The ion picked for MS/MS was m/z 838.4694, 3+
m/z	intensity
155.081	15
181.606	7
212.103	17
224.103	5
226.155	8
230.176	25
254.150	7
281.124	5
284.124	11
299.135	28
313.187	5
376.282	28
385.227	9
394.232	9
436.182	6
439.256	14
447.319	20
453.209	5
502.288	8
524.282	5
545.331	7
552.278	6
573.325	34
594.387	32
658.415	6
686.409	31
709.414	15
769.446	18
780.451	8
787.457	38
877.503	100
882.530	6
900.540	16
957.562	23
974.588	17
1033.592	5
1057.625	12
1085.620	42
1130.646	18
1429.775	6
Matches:
1. (+229.16)-AGSGALTLGQPNSPGVPADFAK(+229.16) (confidence 0.99)
Modified residues: a TMT 6/10/11-plex tag on the N-terminus and a TMT 6/10/11-plex tag on K22; Calculated mass: 2512.3691 Da; Precursor mass error: +6.9 ppm; Intensity explained: 85%; Cleavages seen: 15 of 21; Organism: Escherichia coli; Order not fixed by the main ion series: A1-G4, P11-S13, G15-V16
Ions assigned:
155.081	15	int. PG
181.606	7	unassigned
212.103	17	int. PN
224.103	5	unassigned
226.155	8	unassigned
230.176	25	unassigned
254.150	7	int. PGV
281.124	5	int. PNS-H2O
284.124	11	int. PAD
299.135	28	int. PNS
313.187	5	unassigned
376.282	28	y1
385.227	9	unassigned
394.232	9	unassigned
436.182	6	unassigned
439.256	14	y6^2
447.319	20	y2
453.209	5	int. PNSPG
502.288	8	b4
524.282	5	unassigned
545.331	7	a5
552.278	6	int. PNSPGV
573.325	34	b5
594.387	32	y3
658.415	6	a6
686.409	31	b6
709.414	15	y4
769.446	18	b7-H2O
780.451	8	y5
787.457	38	b7
877.503	100	y6
882.530	6	b8-H2O
900.540	16	b8
957.562	23	b9
974.588	17	unassigned
1033.592	5	y8
1057.625	12	a10
1085.620	42	b10
1130.646	18	y9
1429.775	6	unassigned

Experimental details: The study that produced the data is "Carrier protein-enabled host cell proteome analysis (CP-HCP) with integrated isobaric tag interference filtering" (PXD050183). Sample: Escherichia coli. Sample details: strain: DH5-alpha; material: cell lysate digest; medium: LB broth. The digest was prepared with trypsin. Acquisition: HCD on Orbitrap Fusion.